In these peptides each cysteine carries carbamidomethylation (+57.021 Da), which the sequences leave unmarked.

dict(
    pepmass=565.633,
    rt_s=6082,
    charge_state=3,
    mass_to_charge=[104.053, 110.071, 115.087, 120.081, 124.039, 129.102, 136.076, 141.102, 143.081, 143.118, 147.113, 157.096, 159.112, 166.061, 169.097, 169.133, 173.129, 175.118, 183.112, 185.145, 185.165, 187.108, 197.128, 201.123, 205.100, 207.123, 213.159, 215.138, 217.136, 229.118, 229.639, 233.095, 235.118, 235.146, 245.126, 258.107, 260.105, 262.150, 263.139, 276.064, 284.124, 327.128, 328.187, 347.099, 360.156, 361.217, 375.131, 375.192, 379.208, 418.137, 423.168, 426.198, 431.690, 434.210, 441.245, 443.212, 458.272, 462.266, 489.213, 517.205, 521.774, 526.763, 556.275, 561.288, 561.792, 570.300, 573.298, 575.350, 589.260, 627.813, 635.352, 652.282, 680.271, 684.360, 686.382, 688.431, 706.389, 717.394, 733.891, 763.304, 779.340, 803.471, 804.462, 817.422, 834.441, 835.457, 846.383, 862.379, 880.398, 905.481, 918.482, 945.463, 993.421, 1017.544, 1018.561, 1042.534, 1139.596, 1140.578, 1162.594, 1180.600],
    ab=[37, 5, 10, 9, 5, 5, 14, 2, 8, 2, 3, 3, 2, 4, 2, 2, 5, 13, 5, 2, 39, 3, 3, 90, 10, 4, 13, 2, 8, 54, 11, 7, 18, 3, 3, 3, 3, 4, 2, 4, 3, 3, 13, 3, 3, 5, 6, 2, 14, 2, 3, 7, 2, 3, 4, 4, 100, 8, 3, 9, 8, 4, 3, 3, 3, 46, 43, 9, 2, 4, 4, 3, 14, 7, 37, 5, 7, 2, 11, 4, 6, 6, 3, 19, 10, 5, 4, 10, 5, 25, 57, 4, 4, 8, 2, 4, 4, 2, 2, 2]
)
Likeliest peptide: DLVLDPHAQAFLAER (prob. 99%)
Chemical formula: C76H119N21O23
Calculated mass: 1693.8788 Da
Backbone bonds with an ion: 11 of 14
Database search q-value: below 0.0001
From protein: Conserved hypothetical exported protein (RL2333, Q1MGU5)
Protein positions: 209-223
Assigned peaks:
- 110.071: immonium H
- 120.081: immonium F
- 175.118: y1
- 201.123: a2
- 229.118: b2
- 328.187: b3
- 375.192: y3
- 521.774: y9^2+
- 561.288: y10-H2O^2+
- 561.792: y10-NH3^2+
- 570.300: y10^2+
- 627.813: y11^2+
- 635.352: y5
- 684.360: y12^2+
- 706.389: y6
- 733.891: y13^2+
- 817.422: y7-NH3
- 834.441: y7
- 905.481: y8
- 1042.534: y9
- 1139.596: y10
Further peaks fit a co-eluting peptide: AADCVYVTMIDPVSR, charge 3, m/z 566.27; its peaks: b2 143.081, b3 258.107, y2 262.150, y3 361.217, b4 418.137, y4 458.272, b5 517.205, y5 573.298, b6 680.271, y6 686.382, b7 779.340, y9 1017.544, y10 1180.600

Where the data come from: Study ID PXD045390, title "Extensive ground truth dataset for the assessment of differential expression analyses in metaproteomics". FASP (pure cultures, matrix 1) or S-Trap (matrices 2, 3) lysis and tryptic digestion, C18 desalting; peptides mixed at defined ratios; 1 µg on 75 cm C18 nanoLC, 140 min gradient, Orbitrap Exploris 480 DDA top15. Proteins were proteolysed with trypsin. Instrument: Orbitrap Exploris 480, HCD.